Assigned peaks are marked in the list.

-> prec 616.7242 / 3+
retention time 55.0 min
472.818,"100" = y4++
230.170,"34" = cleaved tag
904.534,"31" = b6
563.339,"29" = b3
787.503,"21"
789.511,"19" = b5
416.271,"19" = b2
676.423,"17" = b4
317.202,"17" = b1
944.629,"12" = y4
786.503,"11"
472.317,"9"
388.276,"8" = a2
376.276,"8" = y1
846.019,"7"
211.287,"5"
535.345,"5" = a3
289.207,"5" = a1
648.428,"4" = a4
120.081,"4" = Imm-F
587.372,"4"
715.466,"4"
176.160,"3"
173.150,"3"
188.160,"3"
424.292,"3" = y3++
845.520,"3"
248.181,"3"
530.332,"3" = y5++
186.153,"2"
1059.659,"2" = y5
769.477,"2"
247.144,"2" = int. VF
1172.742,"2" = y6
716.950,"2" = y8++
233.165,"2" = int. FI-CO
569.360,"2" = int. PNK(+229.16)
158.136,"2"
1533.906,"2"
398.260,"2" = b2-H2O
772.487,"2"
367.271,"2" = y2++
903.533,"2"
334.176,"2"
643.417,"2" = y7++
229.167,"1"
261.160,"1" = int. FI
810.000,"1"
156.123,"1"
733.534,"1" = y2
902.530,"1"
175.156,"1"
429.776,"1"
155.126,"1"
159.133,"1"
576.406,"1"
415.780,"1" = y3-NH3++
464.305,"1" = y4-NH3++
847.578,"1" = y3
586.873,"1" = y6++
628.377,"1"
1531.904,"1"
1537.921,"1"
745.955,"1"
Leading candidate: (+229.16)-SVFIIDPNK(+229.16)K(+229.16)
Est. probability: 0.99
Next best: none in contention
Modifications: a TMT 6/10/11-plex tag on the N-terminus, a TMT 6/10/11-plex tag on K9 and a TMT 6/10/11-plex tag on K10 | Molecular formula: C78[13C]12H149N16[15N]3O21 | Error: +1.0 ppm | Explained intensity: 77% | Bond coverage: 9 of 9 | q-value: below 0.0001 | Precursor neutral mass: 1847.151 Da | Order not fixed by the main ion series: none

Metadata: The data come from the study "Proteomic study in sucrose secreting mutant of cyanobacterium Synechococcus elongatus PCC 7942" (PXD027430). Species: Synechococcus elongatus PCC 7942 = FACHB-805. The sample: strain: PCC 7942. Digest: trypsin. Acquisition was done on Q Exactive HF.